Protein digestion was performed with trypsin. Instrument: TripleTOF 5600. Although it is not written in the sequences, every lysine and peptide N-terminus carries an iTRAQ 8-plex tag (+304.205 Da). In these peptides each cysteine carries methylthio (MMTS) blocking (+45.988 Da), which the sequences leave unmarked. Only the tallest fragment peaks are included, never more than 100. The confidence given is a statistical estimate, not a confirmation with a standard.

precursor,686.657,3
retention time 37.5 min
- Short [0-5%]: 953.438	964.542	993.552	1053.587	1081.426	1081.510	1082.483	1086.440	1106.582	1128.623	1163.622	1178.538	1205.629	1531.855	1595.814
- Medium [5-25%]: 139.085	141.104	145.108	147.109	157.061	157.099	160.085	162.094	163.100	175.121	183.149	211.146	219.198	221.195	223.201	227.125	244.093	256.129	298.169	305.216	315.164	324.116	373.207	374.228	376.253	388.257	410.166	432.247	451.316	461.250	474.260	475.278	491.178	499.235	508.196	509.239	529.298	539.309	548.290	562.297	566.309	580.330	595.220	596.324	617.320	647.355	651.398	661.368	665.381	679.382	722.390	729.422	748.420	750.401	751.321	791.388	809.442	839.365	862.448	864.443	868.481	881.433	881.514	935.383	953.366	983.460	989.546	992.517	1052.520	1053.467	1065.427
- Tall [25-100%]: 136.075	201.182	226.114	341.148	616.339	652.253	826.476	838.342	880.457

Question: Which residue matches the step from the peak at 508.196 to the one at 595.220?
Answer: Taking the difference yields 87.024, in agreement with serine (S), residue mass 87.032.

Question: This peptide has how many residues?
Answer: Peptide length = 17 residues.

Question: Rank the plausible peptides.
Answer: TSSVSNPQDSVGSPCSR, very strong

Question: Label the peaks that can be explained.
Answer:
175.121  y1+
475.278  b2-H2O+
491.178  y4-NH3+
508.196  y4+
562.297  b3-H2O+
580.330  b3+
595.220  y5+
652.253  y6+
661.368  b4-H2O+
679.382  b4+
748.420  b5-H2O+
751.321  y7+
838.342  y8+
862.448  b6-H2O+
880.457  b6+
935.383  y9-H2O+
953.366  y9+
1081.426  y10+

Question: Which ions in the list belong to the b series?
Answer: b3, b4 and b6.

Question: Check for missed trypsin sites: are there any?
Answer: Missed cleavages: none.